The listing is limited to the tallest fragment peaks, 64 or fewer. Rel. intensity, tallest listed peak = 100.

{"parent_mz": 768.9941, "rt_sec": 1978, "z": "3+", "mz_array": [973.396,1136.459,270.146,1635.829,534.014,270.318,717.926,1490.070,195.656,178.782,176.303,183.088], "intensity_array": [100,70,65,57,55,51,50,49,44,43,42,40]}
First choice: GYVGNHC(cam)GQPVC(cam)ENGC(cam)LNGGR
Assignment confidence: 0.60
Observed mass: 2303.960 Da
Marked peaks: 973.396 [b9]; 1136.459 [y10]

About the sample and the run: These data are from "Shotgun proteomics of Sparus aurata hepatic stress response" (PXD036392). The origin of the sample is Sparus aurata. Recorded for this sample: material: liver; trial: net handling; time: 45 days. The proteins were cleaved with trypsin. Analysis was carried out on Q Exactive.